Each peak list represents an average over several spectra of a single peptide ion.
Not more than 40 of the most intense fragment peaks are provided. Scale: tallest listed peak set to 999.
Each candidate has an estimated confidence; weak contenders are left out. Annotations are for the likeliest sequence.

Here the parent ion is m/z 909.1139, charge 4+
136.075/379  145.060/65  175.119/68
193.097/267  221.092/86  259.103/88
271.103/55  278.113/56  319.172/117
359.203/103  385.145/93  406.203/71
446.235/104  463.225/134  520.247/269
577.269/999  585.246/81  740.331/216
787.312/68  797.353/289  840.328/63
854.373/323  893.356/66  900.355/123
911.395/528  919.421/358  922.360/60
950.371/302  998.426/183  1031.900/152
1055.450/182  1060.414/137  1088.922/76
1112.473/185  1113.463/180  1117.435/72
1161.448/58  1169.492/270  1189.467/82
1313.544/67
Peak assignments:
  136.075 immonium Y
  145.060 internal GS
  175.119 y1
  193.097 a2
  221.092 b2
  259.103 internal GGGS
  278.113 b3
  319.172 y3
  406.203 y4
  463.225 y5
  520.247 y6
  577.269 y7
  585.246 y15^2
  740.331 y8
  787.312 b10
  797.353 y9
  854.373 y10
  893.356 b24^2
  911.395 y11
  950.371 b25^2
  998.426 y12
  1031.900 b26^2
  1055.450 y13
  1060.414 b27^2
  1088.922 b28^2
  1112.473 y14
  1113.463 y14 13C
  1117.435 b29^2
  1169.492 y15
  1189.467 b16
  1313.544 y17
Peptide candidates:
#1 GYGGGSGGGHSGGSGGGHSGGSGGNYGGGSGSGGGSGGGYGGGSGSR 99%
Explained intensity: 86%; Species: Homo sapiens; Stretches of unproven order: G1-Y2, G4-H10, S11-G16, G17-G24, G31-S32, G45-S46

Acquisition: Sample species: Homo sapiens. Fragmentation: HCD.